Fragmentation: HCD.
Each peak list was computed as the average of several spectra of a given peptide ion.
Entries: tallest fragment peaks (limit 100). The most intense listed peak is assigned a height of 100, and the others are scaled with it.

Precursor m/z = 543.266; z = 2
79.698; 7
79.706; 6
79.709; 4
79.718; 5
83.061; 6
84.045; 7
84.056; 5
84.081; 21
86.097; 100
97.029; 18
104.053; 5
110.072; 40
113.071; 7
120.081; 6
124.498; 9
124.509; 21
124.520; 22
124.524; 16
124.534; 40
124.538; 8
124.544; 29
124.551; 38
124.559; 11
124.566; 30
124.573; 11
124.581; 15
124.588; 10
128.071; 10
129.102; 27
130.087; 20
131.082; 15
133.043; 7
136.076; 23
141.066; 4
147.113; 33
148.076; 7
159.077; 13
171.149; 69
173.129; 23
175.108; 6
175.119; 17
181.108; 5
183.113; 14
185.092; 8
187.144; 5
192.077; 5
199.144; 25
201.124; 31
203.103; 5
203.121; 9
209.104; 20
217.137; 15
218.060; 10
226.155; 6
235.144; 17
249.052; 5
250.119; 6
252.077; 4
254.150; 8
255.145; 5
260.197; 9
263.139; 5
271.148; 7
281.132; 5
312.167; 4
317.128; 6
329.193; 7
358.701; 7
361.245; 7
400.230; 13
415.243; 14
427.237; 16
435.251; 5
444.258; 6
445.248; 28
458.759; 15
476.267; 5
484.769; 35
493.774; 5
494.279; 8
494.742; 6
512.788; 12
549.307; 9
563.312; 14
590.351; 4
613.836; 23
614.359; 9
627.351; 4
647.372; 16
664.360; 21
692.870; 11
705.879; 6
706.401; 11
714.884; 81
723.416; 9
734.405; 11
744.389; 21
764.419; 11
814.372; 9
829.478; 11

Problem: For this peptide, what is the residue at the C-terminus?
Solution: K, lysine.

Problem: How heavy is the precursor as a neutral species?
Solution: 1084.517 Da, calculated as (m/z − 1.00728) × 2.

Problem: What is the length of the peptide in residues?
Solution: Residues: 10.

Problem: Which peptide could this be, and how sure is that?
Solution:
1) ASLS[Phospho]GTQTIK [fairly high]

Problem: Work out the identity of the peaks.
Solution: 84.045 is imm(Q-NH3); 84.081 is imm(K-NH3); 86.097 is imm(L/I); 129.102 is y1-H2O; 130.087 is y1-NH3; 131.082 is a2; 141.066 is b2-H2O; 147.113 is y1; 159.077 is b2; 254.150 is b3-H2O; 260.197 is y2; 358.701 is y7-H3PO4(2+); 361.245 is y3; 415.243 is y8-H3PO4(2+); 458.759 is y9-H3PO4(2+); 494.279 is precursor-H3PO4(2+); 590.351 is y5; 647.372 is y6; 814.372 is y7; 829.478 is y8-H3PO4

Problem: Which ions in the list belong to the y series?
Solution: y1, y2, y3, y5, y6 and y7.